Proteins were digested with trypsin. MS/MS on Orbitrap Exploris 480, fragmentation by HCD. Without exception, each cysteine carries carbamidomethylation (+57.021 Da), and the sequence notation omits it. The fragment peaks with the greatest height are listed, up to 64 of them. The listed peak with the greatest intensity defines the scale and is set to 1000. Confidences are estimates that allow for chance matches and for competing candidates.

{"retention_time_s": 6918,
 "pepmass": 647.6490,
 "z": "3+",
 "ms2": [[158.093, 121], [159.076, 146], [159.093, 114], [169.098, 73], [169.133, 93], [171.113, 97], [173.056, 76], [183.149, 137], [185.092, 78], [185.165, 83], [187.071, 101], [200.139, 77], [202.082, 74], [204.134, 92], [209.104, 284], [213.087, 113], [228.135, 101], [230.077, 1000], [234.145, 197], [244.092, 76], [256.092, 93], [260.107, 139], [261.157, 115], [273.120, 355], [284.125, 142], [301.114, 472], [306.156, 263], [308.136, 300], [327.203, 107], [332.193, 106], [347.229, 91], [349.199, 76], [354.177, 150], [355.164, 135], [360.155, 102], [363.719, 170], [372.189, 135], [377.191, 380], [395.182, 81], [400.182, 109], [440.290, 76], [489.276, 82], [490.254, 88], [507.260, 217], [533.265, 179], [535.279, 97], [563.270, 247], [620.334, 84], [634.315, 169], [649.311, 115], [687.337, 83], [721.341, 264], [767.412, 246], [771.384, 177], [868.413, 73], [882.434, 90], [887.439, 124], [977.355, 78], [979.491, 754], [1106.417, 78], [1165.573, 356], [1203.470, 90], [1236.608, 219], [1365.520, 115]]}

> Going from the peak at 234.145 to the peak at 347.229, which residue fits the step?
The two peaks differ by 113.084; this matches leucine or isoleucine (L/I), residue mass 113.084.

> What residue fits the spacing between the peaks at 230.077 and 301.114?
The residue matching the gap of 71.037 is alanine (A), residue mass 71.037.

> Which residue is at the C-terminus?
K (lysine).

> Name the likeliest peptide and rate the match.
GGDAVPAHAWPDFLCLSK, 99%

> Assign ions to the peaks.
234.145 = y2 | 347.229 = y3 | 507.260 = y4 | 767.412 = y6 | 882.434 = y7 | 979.491 = y8 | 490.254 = y8(2+) | 1165.573 = y9 | 1236.608 = y10 | 687.337 = y11(2+) | 771.384 = y13(2+) | 230.077 = b3 | 301.114 = b4 | 400.182 = b5 | 202.082 = a3 | 273.120 = a4 | 372.189 = a5 | 159.076 = internal DA-CO | 169.098 = internal PA | 171.113 = internal AV | 173.056 = internal GD | 185.092 = internal PD-CO | 187.071 = internal DA | 209.104 = internal AH | 213.087 = internal PD | 244.092 = internal GDA | 306.156 = internal PAH | 360.155 = internal PDF | 377.191 = internal PAHA | 395.182 = internal HAW | 563.270 = internal PAHAW | 159.093 = immonium W

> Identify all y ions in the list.
y2, y3, y4, y6, y7, y8, y9, y10, y11 and y13.